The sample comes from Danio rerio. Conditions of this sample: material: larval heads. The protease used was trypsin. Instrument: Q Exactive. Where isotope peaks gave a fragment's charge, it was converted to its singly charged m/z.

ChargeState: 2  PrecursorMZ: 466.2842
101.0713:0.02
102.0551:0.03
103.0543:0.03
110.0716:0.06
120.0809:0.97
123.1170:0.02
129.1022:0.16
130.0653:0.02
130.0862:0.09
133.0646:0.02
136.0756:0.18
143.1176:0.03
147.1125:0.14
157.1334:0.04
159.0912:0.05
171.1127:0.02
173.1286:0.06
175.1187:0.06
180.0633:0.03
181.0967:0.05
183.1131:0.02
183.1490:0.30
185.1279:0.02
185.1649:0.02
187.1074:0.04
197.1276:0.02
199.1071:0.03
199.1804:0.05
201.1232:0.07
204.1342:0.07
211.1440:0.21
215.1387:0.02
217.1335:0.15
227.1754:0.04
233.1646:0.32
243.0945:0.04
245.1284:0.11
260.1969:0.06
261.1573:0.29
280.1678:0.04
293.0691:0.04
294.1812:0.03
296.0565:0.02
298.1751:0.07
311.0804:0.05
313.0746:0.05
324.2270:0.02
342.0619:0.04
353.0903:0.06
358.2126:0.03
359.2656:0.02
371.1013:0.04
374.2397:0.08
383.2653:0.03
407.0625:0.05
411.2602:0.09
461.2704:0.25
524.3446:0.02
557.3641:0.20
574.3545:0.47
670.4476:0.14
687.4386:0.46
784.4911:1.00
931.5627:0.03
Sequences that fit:
- FPLLSLGGK | 99%
Molecular formula: C45H74N10O11 | Bond coverage: 8 of 8 | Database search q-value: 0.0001 | From protein: Signal-induced proliferation-associated protein 1 isoform X1 (sipa1, A0AB32TSY8)
Fragment annotation: 147.1125 y1, 204.1342 y2, 261.1573 y3, 374.2397 y4, 461.2704 y5, 574.3545 y6, 687.4386 y7, 784.4911 y8, 245.1284 b2, 358.2126 b3, 129.1022 y1-H2O, 130.0862 y1-NH3, 187.1074 y2-NH3, 217.1335 a2, 931.5627 precursor, 143.1176 internal-LG-CO, 171.1127 internal-LG, 173.1286 internal-LS-CO, 183.1131 internal-LS-H2O, 183.1490 internal-PL-CO, 199.1804 internal-LL-CO, 201.1232 internal-LS, 211.1440 internal-PL, 227.1754 internal-LL, 324.2270 internal-PLL, 411.2602 internal-PLLS, 524.3446 internal-PLLSL, 120.0809 immonium F